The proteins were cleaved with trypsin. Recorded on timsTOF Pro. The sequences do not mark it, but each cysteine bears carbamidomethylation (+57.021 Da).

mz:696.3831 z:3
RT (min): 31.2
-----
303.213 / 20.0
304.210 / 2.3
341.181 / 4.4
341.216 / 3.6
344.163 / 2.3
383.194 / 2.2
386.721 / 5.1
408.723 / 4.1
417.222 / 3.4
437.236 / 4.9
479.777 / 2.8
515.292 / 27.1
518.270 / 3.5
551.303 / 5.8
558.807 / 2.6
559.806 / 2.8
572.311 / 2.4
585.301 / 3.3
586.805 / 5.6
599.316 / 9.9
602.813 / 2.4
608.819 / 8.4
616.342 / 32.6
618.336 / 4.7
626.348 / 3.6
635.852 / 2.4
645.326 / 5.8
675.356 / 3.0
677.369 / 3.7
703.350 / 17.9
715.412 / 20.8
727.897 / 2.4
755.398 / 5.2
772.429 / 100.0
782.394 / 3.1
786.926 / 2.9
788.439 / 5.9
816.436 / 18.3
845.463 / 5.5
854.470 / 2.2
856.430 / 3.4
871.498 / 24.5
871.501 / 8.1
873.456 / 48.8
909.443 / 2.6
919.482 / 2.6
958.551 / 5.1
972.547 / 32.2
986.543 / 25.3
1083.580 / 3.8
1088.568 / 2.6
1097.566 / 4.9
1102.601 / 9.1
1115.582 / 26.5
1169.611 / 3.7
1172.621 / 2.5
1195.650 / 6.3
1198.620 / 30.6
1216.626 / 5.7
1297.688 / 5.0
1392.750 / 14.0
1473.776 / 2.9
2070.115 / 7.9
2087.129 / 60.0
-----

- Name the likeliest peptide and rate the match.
  RPYTQGLGLETVGVTPDKR (prob. 0.99)

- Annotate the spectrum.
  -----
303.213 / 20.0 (y2)
304.210 / 2.3 (unknown)
341.181 / 4.4 (int. PDK)
341.216 / 3.6 (int. GLGL)
344.163 / 2.3 (unknown)
383.194 / 2.2 (unknown)
386.721 / 5.1 (y7^2+)
408.723 / 4.1 (b7^2+)
417.222 / 3.4 (b3)
437.236 / 4.9 (b8^2+)
479.777 / 2.8 (unknown)
515.292 / 27.1 (y4)
518.270 / 3.5 (b4)
551.303 / 5.8 (y10^2+)
558.807 / 2.6 (unknown)
559.806 / 2.8 (unknown)
572.311 / 2.4 (unknown)
585.301 / 3.3 (unknown)
586.805 / 5.6 (unknown)
599.316 / 9.9 (y5-NH3)
602.813 / 2.4 (unknown)
608.819 / 8.4 (b11^2+)
616.342 / 32.6 (y5)
618.336 / 4.7 (unknown)
626.348 / 3.6 (unknown)
635.852 / 2.4 (unknown)
645.326 / 5.8 (unknown)
675.356 / 3.0 (a6)
677.369 / 3.7 (unknown)
703.350 / 17.9 (b6)
715.412 / 20.8 (y6)
727.897 / 2.4 (unknown)
755.398 / 5.2 (y7-NH3)
772.429 / 100.0 (y7)
782.394 / 3.1 (unknown)
786.926 / 2.9 (b15^2+)
788.439 / 5.9 (a7)
816.436 / 18.3 (b7)
845.463 / 5.5 (a8)
854.470 / 2.2 (y8-NH3)
856.430 / 3.4 (b8-NH3)
871.498 / 24.5 (y8)
871.501 / 8.1 (unknown)
873.456 / 48.8 (b8)
909.443 / 2.6 (unknown)
919.482 / 2.6 (unknown)
958.551 / 5.1 (a9)
972.547 / 32.2 (y9)
986.543 / 25.3 (b9)
1083.580 / 3.8 (y10-H2O)
1088.568 / 2.6 (unknown)
1097.566 / 4.9 (b10-H2O)
1102.601 / 9.1 (unknown)
1115.582 / 26.5 (b10)
1169.611 / 3.7 (unknown)
1172.621 / 2.5 (unknown)
1195.650 / 6.3 (unknown)
1198.620 / 30.6 (b11-H2O)
1216.626 / 5.7 (b11)
1297.688 / 5.0 (b12-H2O)
1392.750 / 14.0 (unknown)
1473.776 / 2.9 (unknown)
2070.115 / 7.9 (unknown)
2087.129 / 60.0 (precursor)
-----